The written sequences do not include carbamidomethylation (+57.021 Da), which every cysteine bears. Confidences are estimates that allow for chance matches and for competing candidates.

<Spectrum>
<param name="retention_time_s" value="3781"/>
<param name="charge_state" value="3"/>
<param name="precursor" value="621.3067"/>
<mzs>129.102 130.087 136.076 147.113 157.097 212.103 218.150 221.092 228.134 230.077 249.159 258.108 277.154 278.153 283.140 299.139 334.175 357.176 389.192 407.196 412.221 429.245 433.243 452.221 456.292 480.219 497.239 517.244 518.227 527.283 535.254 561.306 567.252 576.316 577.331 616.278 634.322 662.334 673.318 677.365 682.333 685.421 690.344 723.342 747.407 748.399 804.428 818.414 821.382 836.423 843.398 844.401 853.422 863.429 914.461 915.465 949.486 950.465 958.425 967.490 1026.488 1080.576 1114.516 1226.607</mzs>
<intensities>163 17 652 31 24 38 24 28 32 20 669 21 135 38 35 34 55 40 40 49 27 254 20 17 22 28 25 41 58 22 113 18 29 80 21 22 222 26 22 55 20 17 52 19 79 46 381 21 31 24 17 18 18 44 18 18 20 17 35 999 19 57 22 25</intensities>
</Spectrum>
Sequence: GVDNIHSLYDATFPNAK
Reliability: 99%
PTMs: none; Molecular formula: C83H124N22O27; Monoisotopic mass: 1860.9006 Da; Share of listed intensity explained: 32%; Bond coverage: 12 of 16; Protein match: Dipeptidyl peptidase IV (PBR_2849, D8DT96); Position in protein: 78-94; Protein's organism: Segatella baroniae; Observed mass: 1860.898 Da
Peaks accounted for:
136.076 → Imm-Y
429.245 → y4
129.102 → a2
576.316 → y5
677.365 → y6
748.399 → y7
863.429 → y8
283.140 → int PNA
147.113 → y1
480.219 → int DNIH
412.221 → y4-NH3
1226.607 → y11
836.423 → b8
218.150 → y2
157.097 → b2
1114.516 → b10
818.414 → b8-H2O
682.333 → y12²⁺
1026.488 → y9
723.342 → b7
844.401 → y15-H2O²⁺
853.422 → y15²⁺
452.221 → int NIHS
130.087 → y1-NH3

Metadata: The origin of the sample is Segatella baroniae B14. Proteins were proteolysed with trypsin. Acquisition details: instrument Q Exactive HF, fragmentation HCD.